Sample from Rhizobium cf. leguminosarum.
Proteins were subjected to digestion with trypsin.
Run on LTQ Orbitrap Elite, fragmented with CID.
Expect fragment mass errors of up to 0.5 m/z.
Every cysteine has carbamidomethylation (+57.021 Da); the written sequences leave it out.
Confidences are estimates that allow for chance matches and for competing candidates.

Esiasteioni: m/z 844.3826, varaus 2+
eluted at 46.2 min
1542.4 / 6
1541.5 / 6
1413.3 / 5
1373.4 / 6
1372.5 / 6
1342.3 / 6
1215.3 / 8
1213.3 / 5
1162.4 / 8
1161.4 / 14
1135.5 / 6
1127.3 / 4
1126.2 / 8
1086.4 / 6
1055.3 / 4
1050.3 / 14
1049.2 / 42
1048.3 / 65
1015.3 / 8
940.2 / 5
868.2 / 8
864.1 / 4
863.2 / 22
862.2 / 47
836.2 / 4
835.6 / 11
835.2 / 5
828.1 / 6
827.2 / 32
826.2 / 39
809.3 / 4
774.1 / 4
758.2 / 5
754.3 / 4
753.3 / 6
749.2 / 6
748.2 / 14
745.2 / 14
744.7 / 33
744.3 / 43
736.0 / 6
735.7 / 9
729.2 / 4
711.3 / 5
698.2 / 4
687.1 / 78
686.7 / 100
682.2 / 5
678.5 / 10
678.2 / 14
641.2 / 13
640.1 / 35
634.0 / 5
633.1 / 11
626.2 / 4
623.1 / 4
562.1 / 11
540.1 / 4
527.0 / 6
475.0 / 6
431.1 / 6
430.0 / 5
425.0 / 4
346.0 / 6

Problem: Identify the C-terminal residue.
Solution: The residue is lysine (K).

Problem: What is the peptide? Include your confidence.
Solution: AEDPNLWNDASEAQK - 99%

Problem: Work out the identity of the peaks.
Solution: 346.0 -> y3, 475.0 -> y4, 527.0 -> b5, 562.1 -> y5, 623.1 -> b6-NH3, 633.1 -> y6, 634.0 -> y6 M+1, 640.1 -> b6, 641.2 -> b6 M+1, 678.2 -> y12-H2O²⁺ or y12-NH3²⁺, 686.7 -> y12²⁺, 735.7 -> y13-H2O²⁺ or y13-NH3²⁺, 744.3 -> y13²⁺, 748.2 -> y7, 749.2 -> y7 M+1, 826.2 -> b7, 835.2 -> prec-H2O²⁺, 862.2 -> y8, 863.2 -> y8 M+1, 940.2 -> b8, 1048.3 -> y9, 1049.2 -> y9 M+1, 1055.3 -> b9, 1126.2 -> b10, 1127.3 -> b10 M+1, 1161.4 -> y10, 1162.4 -> y10 M+1, 1213.3 -> b11, 1342.3 -> b12, 1372.5 -> y12, 1373.4 -> y12 M+1, 1413.3 -> b13, 1541.5 -> b14, 1542.4 -> b14 M+1

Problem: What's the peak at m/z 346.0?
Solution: m/z 346.0, ion y3, the last 3 residues (AQK), charge 1+.

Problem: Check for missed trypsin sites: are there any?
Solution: None were missed.

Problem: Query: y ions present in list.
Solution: y3, y4, y5, y6, y7, y8, y9, y10, y12 and y13.

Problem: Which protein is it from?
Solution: Peptide chain release factor 2 (prfB, A0A444I3V7, Rhizobium leguminosarum), residues 39 to 53; number of other genes with the same peptide: 1.